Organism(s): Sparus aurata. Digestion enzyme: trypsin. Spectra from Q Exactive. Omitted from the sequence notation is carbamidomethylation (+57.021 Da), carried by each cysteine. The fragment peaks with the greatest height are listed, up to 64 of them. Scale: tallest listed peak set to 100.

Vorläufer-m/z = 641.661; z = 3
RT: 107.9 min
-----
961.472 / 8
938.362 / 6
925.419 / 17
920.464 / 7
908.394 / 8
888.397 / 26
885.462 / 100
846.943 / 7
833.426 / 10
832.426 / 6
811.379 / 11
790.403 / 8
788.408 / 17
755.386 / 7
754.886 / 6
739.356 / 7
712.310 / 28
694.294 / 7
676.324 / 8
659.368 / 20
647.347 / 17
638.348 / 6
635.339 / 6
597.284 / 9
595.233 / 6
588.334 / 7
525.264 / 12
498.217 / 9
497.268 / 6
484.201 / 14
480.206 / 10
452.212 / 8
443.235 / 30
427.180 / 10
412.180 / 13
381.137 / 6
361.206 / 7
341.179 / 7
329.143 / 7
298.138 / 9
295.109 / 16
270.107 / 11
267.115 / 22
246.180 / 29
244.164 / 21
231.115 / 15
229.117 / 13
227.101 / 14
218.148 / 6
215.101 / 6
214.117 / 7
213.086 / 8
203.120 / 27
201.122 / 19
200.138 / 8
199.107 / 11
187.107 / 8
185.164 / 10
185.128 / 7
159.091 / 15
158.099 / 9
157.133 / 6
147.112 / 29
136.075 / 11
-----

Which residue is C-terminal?
K (lysine).

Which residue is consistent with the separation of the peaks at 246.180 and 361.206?
A residue mass of 115.027, that of aspartate (D), matches the observed gap of 115.026.

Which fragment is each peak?
147.112 [y1+], 246.180 [y2+], 361.206 [y3+], 588.334 [y5+], 659.368 [y6+], 788.408 [y7+], 885.462 [y8+], 443.235 [y8++], 229.117 [b2+], 498.217 [b5+], 597.284 [b6+], 712.310 [b7+], 811.379 [b8+], 925.419 [b9+], 480.206 [b5-H2O+], 694.294 [b7-H2O+], 908.394 [b9-NH3+], 201.122 [a2+], 187.107 [int DV-CO], 199.107 [int PE-CO], 213.086 [int PD], 214.117 [int VN], 215.101 [int DV], 227.101 [int PE], 270.107 [int GPD], 298.138 [int PEA], 329.143 [int DVN], 412.180 [int PEAN], 427.180 [int PDVD], 525.264 [int PEANI]

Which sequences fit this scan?
VEGPDVDVNLPEANIDVK - very strong, 99%

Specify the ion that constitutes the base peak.
You are looking at y8+ at m/z 885.462, which corresponds to the last 8 residues (PEANIDVK), charge 1+.

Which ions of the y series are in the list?
y1, y2, y3, y5, y6, y7 and y8.